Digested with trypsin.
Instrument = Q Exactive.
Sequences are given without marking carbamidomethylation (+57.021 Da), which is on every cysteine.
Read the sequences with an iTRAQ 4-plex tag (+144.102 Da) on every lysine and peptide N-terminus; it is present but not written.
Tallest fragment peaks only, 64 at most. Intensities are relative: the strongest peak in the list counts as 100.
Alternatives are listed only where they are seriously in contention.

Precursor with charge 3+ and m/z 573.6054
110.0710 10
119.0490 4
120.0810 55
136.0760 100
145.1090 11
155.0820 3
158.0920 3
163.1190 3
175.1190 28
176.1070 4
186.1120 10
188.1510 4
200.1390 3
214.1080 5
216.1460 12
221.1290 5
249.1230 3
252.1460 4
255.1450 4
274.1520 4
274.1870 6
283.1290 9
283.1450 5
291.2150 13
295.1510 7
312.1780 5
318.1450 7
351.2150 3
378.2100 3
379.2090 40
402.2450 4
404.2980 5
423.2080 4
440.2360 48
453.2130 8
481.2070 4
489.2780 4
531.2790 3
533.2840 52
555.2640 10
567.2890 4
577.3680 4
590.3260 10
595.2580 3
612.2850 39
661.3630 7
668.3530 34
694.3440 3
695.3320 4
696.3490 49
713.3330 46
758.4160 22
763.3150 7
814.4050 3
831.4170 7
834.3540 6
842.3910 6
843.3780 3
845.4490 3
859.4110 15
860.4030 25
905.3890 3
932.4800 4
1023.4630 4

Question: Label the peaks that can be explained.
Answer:
| m/z | ion |
|---|---|
| 110.0710 | Imm-H |
| 120.0810 | Imm-F |
| 136.0760 | Imm-Y |
| 145.1090 | whole tag |
| 155.0820 | PG internal |
| 158.0920 | y1-NH3 |
| 175.1190 | y1 |
| 188.1510 | a1 |
| 216.1460 | b1 |
| 221.1290 | FT-CO internal |
| 249.1230 | FT internal |
| 295.1510 | y2-NH3 |
| 312.1780 | y2 |
| 318.1450 | YPG internal |
| 351.2150 | a2 |
| 379.2090 | b2 |
| 423.2080 | y4-NH3 |
| 440.2360 | y4 |
| 481.2070 | YPGY internal |
| 533.2840 | b4 |
| 555.2640 | y5 |
| 595.2580 | y6-NH3 |
| 612.2850 | y6 |
| 668.3530 | a5 |
| 696.3490 | b5 |
| 713.3330 | y7 |
| 831.4170 | a6 |
| 842.3910 | y8-H2O |
| 843.3780 | y8-NH3 |
| 859.4110 | b6 |
| 860.4030 | y8 |
| 1023.4630 | y9 |

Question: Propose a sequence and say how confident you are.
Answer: AYPGYYFTGDGAHR
Posterior probability: 99%
Competing matches: -

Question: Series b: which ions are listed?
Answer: b1, b2, b4, b5 and b6.

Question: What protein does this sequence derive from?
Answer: Acetyl-coenzyme A synthetase 2-like, mitochondrial (Acss1, Q99NB1), residues 517 to 530.